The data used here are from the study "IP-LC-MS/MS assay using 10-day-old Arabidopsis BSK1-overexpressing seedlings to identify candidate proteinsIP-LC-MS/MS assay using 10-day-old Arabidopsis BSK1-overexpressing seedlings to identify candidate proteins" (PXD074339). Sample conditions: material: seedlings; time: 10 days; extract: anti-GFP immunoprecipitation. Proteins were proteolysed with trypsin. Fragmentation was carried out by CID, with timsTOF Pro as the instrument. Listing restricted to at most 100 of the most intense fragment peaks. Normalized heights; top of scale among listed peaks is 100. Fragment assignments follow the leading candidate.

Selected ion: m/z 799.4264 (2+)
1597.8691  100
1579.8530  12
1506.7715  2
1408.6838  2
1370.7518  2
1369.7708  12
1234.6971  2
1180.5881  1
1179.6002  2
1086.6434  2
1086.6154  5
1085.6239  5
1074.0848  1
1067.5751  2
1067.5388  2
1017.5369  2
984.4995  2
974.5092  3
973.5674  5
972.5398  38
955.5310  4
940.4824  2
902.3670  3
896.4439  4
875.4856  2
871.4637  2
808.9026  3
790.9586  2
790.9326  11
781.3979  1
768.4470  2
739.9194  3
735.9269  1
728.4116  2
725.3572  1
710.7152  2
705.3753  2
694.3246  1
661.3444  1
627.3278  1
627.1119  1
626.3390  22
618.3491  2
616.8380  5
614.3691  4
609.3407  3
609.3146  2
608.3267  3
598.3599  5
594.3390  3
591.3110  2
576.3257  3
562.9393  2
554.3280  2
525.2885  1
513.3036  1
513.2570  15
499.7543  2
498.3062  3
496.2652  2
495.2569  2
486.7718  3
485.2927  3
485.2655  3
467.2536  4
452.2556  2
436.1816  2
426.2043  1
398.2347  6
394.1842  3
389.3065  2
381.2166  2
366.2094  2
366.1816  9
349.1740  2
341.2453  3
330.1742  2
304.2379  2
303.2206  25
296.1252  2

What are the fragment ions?
1597.8691 prec | 972.5398 y8 | 303.2206 y2 | 626.3390 b5 | 513.2570 b4 | 1369.7708 y11 | 790.9326 prec-NH3^2 | 366.1816 b3 | 1085.6239 y9 | 614.3691 y5 | 608.3267 b5-H2O | 486.7718 y8^2 | 728.4116 y6 | 875.4856 y7 | 705.3753 b6-H2O | 984.4995 b8 | 426.2043 internal NPVD

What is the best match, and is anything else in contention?
EVHFLPFNPVDKR (firm, 98%)

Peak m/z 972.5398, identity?
mz=972.5398; ion=y8; description=the last 8 residues (PFNPVDKR), charge 1+

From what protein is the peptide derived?
ATPase 2, plasma membrane-type (AHA2, P19456), residues 394 to 406 (other genes whose proteins hold it: 9).

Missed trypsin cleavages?
It contains 1, located after K12.

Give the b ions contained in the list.
b3, b4, b5 and b8.